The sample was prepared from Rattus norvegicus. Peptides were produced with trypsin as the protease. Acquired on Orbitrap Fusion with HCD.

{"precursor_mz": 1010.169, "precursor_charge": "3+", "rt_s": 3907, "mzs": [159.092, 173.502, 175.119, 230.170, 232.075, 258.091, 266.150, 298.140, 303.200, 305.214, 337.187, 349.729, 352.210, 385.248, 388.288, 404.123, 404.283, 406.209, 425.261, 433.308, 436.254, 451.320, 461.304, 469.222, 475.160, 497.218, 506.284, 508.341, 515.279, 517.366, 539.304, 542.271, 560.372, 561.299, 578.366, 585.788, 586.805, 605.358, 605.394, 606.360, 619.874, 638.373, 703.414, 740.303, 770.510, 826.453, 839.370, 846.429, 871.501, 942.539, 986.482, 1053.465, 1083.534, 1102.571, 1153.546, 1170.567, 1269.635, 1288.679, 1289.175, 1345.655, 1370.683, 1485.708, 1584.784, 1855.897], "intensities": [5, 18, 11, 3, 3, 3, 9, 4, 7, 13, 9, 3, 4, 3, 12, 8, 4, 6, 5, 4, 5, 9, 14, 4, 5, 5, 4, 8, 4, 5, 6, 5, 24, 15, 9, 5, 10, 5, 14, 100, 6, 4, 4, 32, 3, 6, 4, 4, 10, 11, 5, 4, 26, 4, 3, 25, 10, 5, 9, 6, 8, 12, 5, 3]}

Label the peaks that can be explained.
y1 at 175.119 | y3 at 425.261 | y4 at 539.304 | y5 at 638.373 | y7 at 826.453 | y8 at 986.482 | y9 at 1083.534 | y9^2 at 542.271 | y10 at 1170.567 | y10^2 at 585.788 | y11 at 1269.635 | y12 at 1370.683 | y13 at 1485.708 | y14 at 1584.784 | y17 at 1855.897 | b2 at 606.360 | b3 at 703.414 | b3^2 at 352.210 | b5 at 871.501 | b5^2 at 436.254 | b6 at 942.539 | b7 at 1102.571 | b10 at 1345.655 | y10-17 at 1153.546 | a2 at 578.366 | int. AC(+57.02) at 232.075 | int. PC(+57.02) at 258.091 | int. PPA at 266.150 | int. PPAA at 337.187 | int. C(+57.02)AGD at 404.123 | int. PPAAC(+57.02) at 497.218 | cleaved tag at 305.214

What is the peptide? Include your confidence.
(+42.01)-MK(+304.21)PPAAC(+57.02)AGDVVDTVSPC(+57.02)STVNHLR
Estimated confidence: firm, 99%
Also possible: none

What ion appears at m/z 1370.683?
The ion y12 accounts for m/z 1370.683: the last 12 residues (TVSPCSTVNHLR), charge 1+.